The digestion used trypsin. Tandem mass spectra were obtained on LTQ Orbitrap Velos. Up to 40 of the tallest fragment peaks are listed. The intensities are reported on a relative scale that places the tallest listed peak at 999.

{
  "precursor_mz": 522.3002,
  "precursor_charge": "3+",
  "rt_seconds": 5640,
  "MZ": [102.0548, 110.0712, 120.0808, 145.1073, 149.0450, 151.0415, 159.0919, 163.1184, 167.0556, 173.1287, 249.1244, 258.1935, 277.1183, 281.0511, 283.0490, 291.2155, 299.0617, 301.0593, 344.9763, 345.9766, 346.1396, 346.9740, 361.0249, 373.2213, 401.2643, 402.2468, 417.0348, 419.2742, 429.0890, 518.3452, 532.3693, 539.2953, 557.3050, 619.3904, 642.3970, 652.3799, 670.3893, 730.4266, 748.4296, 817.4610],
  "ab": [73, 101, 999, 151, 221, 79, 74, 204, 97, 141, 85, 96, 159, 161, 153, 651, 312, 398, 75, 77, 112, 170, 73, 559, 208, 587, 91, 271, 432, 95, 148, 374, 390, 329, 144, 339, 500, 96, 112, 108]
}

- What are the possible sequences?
    (+144.10)-LDPSIFESLQK(+144.10) - 0.99

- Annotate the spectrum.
  291.2155 y1
419.2742 y2
619.3904 y4
748.4296 y5
258.1935 b1
373.2213 b2
557.3050 b4
670.3893 b5
817.4610 b6
401.2643 y2-H2O
402.2468 y2-NH3
730.4266 y5-H2O
539.2953 b4-H2O
652.3799 b5-H2O
642.3970 a5
249.1244 int(FE-CO)
277.1183 int(FE)
102.0548 immonium E
120.0808 immonium F

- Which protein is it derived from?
  RuvB-like 1 (RUVBL1, Q9Y265), residues 172 to 182.

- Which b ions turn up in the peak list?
  b1, b2, b4, b5 and b6.